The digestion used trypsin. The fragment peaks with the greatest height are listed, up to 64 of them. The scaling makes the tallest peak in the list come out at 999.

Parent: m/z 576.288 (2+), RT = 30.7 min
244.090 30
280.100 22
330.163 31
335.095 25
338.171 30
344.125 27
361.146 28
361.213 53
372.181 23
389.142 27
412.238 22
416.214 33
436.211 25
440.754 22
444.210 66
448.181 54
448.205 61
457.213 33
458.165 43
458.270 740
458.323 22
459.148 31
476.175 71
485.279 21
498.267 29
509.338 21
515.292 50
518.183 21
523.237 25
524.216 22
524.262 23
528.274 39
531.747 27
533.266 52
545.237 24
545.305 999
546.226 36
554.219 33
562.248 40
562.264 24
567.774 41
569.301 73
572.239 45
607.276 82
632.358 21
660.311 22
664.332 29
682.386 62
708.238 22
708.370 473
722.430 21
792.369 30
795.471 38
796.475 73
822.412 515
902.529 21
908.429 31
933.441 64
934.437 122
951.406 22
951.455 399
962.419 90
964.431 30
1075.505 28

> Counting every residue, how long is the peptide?
It contains 10 residues.

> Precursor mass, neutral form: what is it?
1150.561 Da, i.e. (m/z − 1.00728) × 2.

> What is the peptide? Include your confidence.
1. SLENYSPVSR	0.99

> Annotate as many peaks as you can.
330.16 b3+, 416.21 a4+, 444.21 b4+, 458.27 y4+, 524.26 y9-NH3++, 528.27 y5-NH3+, 545.31 y5+, 567.77 prec-NH3++, 607.28 b5+, 708.37 y6+, 822.41 y7+, 933.44 y8-H2O+, 934.44 y8-NH3+, 951.46 y8+

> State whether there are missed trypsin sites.
No, none.

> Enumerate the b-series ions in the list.
b3, b4 and b5.

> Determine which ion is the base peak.
mz=545.305; ion=y5+; description=the last 5 residues (SPVSR), charge 1+

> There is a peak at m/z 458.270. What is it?
The ion y4+ gives the peak at m/z 458.270; it corresponds to the last 4 residues (PVSR), charge 1+.